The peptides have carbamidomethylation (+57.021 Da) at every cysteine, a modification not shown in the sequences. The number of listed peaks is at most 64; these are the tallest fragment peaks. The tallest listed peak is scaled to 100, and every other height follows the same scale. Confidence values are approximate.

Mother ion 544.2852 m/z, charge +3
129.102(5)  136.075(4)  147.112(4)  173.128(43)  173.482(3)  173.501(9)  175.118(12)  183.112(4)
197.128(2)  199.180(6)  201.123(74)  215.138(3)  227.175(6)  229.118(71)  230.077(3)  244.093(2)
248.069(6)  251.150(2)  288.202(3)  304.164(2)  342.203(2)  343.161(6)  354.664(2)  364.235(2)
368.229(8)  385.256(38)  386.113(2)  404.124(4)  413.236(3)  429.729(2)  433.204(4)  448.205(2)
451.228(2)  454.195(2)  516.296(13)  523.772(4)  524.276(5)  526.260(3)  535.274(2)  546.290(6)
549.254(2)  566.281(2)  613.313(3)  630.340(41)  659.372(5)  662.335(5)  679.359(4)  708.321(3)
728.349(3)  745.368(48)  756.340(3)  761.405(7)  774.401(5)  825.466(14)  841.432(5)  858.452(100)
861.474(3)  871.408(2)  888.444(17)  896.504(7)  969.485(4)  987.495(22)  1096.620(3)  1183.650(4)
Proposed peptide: TVSCSSIAPHMSLIK
Confidence: 0.55
Not ruled out: something unlisted 0.45
Observed mass: 1629.834 Da
Labelled peaks: [(147.112, "y1 +K"), (825.466, "y7"), (413.236, "y7^2"), (896.504, "y8 +A"), (1096.620, "y10 +SI"), (1183.650, "y11 +S"), (201.123, "b2 +TV"), (129.102, "y1-H2O"), (183.112, "b2-H2O"), (173.128, "a2"), (679.359, "int. PHMSLI")]

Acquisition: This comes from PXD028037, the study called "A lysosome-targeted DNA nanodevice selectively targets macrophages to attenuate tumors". Species of origin: Mus musculus. Proteins were digested with trypsin. The fragmentation method was HCD, and the measurements were made on Orbitrap Fusion Lumos.